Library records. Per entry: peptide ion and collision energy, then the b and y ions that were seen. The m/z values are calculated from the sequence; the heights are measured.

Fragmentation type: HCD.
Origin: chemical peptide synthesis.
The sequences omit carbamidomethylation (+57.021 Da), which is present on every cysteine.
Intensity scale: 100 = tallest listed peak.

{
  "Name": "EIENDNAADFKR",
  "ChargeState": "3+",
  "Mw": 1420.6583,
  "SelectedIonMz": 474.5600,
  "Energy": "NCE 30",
  "masses": [175.119,225.645,243.134,303.214,318.677,354.195,411.217,450.282,468.730,525.752,565.309,590.273,636.346,707.383,821.426],
  "heights": [35,29,24,13,21,26,29,38,42,95,72,94,100,44,21],
  "ion": ["y1","y3++","b2","y2","y5++","y6++","y7++","y3","y8++","y9++","y4","y10++","y5","y6","y7"]
}

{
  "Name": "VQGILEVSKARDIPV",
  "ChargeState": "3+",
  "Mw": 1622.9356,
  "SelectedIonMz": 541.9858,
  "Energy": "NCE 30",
  "masses": [118.086,215.139,228.134,285.156,443.261,492.795,557.317,599.351,613.859,640.366,648.867,670.388,698.912,705.409,753.936,762.941,798.483,885.515,984.584,1113.626,1226.710],
  "heights": [3,100,25,3,1,3,6,3,10,3,2,7,54,1,3,14,3,9,5,4,2],
  "ion": ["y1","y2","b2","b3","y8++","y9++","y10++","y5","y11++","b6","b12++","y6","y13++","b13++","b14++","y14++","y7","y8","y9","y10","y11"]
}

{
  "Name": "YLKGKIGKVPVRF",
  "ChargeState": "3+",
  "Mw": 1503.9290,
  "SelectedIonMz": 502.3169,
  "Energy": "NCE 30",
  "masses": [166.086,259.658,277.155,309.192,322.187,401.750,421.256,444.787,458.292,494.321,518.309,522.340,550.851,590.366,614.898,617.377,671.440,703.450,745.472,760.472,802.493,888.567,915.577,987.635,1100.694],
  "heights": [15,15,13,2,1,2,2,14,3,26,88,3,30,3,100,20,22,1,3,2,12,1,4,1,1],
  "ion": ["y1","y4++","b2","y5++","y2","y7++","y3","b8++","y8++","b9++","y4","y9++","y10++","b5","y11++","y5","y12++","b6","y6","b7","y7","b8","y8","b9","y10"]
}

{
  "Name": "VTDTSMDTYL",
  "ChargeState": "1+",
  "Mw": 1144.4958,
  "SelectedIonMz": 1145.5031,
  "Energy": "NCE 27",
  "masses": [316.150,417.198,504.230,635.271,750.297,851.345,1014.408],
  "heights": [36,60,45,48,100,79,51],
  "ion": ["b3","b4","b5","b6","b7","b8","b9"]
}

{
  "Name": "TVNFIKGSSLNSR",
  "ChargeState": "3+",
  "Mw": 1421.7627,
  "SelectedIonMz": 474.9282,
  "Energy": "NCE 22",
  "masses": [201.123,315.166,376.194,424.733,481.275,554.809,576.310,611.831,661.365,720.363,848.458],
  "heights": [27,3,3,3,7,9,1,100,3,3,2],
  "ion": ["b2","b3","y3","y8++","y9++","y10++","y5","y11++","y12++","y7","y8"]
}

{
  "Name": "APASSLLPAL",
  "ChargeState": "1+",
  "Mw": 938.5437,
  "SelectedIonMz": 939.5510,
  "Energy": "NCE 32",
  "masses": [169.097,240.134,300.192,327.166,413.276,414.198,527.282,640.366],
  "heights": [76,21,100,22,42,30,95,73],
  "ion": ["b2","b3","y3","b4","y4","b5","b6","b7"]
}

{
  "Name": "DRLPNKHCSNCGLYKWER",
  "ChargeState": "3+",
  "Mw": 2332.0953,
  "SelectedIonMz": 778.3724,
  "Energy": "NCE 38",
  "masses": [175.119,272.135,304.162,385.219,431.238,490.241,511.253,596.315,611.791,618.336,720.317,724.410,736.824,781.399,805.354,861.469,894.483,951.505,1111.535,1225.578,1312.610],
  "heights": [100,47,16,25,10,43,12,29,8,24,7,59,7,47,14,9,14,41,31,15,23],
  "ion": ["y1","b2","y2","b3","b7++","y3","b8++","b5","b10++","y4","b12++","b6","y11++","y5","y12++","b7","y6","y7","y8","y9","y10"]
}